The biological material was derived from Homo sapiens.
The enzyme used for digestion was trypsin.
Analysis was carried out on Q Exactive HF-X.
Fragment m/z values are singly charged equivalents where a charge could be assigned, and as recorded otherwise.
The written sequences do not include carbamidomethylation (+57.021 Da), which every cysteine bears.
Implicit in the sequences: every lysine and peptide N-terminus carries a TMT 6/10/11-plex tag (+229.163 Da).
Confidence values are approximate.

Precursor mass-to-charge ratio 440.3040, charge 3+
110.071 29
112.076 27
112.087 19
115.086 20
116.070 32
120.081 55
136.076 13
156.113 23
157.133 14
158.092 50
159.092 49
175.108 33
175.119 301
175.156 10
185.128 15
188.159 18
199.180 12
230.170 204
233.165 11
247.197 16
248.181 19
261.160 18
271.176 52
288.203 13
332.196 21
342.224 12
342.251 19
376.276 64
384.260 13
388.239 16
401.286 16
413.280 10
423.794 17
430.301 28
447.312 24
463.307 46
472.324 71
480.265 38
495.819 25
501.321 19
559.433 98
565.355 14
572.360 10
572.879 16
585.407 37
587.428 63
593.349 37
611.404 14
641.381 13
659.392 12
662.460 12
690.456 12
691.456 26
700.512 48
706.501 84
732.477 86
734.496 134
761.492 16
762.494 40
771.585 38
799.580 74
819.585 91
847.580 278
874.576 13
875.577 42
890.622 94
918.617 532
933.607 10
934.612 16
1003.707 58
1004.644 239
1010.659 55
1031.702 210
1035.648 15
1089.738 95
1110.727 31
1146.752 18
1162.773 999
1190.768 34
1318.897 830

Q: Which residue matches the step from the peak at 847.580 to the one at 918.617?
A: The match is alanine (A): gap 71.037, residue mass 71.037.

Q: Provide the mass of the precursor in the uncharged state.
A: Neutral mass: 1317.890 Da; formula: (m/z − 1.00728) × 3.

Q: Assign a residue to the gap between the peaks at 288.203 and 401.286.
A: The gap comes to 113.083. The residue that fits is leucine or isoleucine (L/I), residue mass 113.084.

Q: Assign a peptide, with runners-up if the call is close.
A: KFLALLR - 99%

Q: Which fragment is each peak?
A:
- y1, 175.119
- y2, 288.203
- y3, 401.286
- y4, 472.324
- y5, 585.407
- y6, 732.477
- b1, 587.428
- b2, 734.496
- b3, 847.580
- b4, 918.617
- b5, 1031.702
- y1-17, 158.092
- y2-17, 271.176
- y3-17, 384.260
- a1, 559.433
- a2, 706.501
- a3, 819.585
- a4, 890.622
- a5, 1003.707
- precursor, 1318.897
- int FLA, 332.196
- Imm-R-17, 112.087
- Imm-F, 120.081
- tag ion, 230.170